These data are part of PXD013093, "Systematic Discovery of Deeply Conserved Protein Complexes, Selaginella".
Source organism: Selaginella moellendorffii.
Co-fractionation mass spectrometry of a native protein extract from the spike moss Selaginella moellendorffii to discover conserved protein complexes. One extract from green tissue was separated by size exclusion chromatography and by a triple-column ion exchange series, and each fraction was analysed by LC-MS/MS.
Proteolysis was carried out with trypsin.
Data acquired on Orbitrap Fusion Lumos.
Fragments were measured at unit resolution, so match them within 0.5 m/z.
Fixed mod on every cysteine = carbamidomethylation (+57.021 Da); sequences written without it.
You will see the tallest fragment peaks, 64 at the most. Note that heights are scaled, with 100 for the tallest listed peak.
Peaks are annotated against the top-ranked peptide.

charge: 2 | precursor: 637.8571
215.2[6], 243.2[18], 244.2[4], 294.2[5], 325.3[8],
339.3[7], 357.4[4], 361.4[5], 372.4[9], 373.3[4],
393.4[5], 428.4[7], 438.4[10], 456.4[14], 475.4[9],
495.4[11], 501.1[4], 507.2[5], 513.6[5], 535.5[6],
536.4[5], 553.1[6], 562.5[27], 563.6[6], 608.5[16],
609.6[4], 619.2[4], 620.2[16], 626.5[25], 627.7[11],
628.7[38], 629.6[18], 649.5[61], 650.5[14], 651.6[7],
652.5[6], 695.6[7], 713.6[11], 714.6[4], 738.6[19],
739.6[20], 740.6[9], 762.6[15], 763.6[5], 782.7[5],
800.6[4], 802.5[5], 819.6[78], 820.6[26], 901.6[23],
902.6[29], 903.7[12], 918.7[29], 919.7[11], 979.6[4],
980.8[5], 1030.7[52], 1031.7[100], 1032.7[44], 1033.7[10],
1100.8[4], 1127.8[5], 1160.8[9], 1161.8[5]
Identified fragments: 361.4 = y3+ +SVR, 475.4 = y4+ +N, 562.5 = y5+ +S, 649.5 = y6+ +S, 325.3 = y6++, 762.6 = y7+ +I, 819.6 = y8+ +G, 918.7 = y9+ +V, 553.1 = y11++ +SV, 357.4 = b4+, 456.4 = b5+ +V, 513.6 = b6+ +G, 626.5 = b7+ +I, 713.6 = b8+ +S, 800.6 = b9+ +S, 1100.8 = b12+ +NSV, 802.5 = y8-NH3+, 901.6 = y9-NH3+, 339.3 = b4-H2O+, 438.4 = b5-H2O+, 495.4 = b6-H2O+, 608.5 = b7-H2O+, 695.6 = b8-H2O+, 782.7 = b9-H2O+, 428.4 = a5+, 628.7 = parent-H2O++, 563.6 = y5+ isotope, 627.7 = b7+ isotope, 650.5 = y6+ isotope, 714.6 = b8+ isotope, 763.6 = y7+ isotope, 820.6 = y8+ isotope, 919.7 = y9+ isotope
Putative IDs:
- GLSVVGISSNSVR | very strong
Monoisotopic mass: 1273.6990 Da | Error: +0.5 ppm | Backbone bonds with an ion: 9 of 12 | Observed mass: 1273.700 Da | Stretches of unproven order: G1-L2, S3-V4, S11-V12